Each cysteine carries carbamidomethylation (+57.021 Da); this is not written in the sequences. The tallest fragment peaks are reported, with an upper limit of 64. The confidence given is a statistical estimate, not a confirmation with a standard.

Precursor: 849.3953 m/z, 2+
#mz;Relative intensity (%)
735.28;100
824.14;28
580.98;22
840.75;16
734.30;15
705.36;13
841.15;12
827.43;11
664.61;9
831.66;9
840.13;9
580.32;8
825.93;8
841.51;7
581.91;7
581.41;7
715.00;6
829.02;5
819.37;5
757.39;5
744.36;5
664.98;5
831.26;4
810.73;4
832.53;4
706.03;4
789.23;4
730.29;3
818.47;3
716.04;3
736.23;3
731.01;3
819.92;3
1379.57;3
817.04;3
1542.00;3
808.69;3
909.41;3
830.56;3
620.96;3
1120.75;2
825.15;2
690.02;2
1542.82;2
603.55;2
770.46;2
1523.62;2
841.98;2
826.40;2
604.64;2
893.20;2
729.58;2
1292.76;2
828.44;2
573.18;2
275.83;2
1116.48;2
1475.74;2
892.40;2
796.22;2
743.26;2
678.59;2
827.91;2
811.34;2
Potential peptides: no confident match
Neutral mass: 1696.776 Da

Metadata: Species sampled: Arabidopsis thaliana. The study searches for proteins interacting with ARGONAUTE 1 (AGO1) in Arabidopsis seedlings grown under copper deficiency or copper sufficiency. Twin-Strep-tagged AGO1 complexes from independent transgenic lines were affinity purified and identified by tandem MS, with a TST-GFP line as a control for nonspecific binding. Recorded for this sample: strain: Col-0; material: seedlings; time: 12 days growth; extract: Strep-Tactin affinity purification of TST-AGO1 complexes. Digestion enzyme: trypsin. Measured on Orbitrap Fusion (CID). Expect fragment mass errors of up to 0.5 m/z.